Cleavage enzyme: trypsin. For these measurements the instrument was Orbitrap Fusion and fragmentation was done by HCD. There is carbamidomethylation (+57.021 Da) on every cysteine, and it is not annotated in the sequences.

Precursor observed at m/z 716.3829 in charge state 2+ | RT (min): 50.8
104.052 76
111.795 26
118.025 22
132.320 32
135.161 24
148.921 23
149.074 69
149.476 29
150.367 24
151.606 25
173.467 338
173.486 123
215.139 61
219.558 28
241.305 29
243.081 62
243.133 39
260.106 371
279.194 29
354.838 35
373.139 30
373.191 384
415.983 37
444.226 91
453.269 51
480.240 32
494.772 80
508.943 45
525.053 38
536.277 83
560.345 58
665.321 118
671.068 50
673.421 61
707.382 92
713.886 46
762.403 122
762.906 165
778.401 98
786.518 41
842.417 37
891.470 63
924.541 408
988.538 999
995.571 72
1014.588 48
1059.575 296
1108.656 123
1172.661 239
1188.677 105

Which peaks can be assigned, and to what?
y(4) (536.277); y(5) (665.321); y(6) (778.401); y(8) (988.538); y(8)(2+) (494.772); y(9) (1059.575); y(10) (1172.661); b(2) (260.106); b(3) (373.191); b(4) (444.226); y(8)-CH4SO (924.541); y(9)-CH4SO (995.571); y(10)-CH4SO (1108.656); b(2)-NH3 (243.081); p-H2O(2+) (707.382); IE-CO internal (215.139); IE internal (243.133); PLIE internal (453.269); imm. M (104.052)

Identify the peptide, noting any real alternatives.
{"MQLAPLIEIM[Oxidation]EK": "secure"}

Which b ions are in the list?
b2, b3 and b4.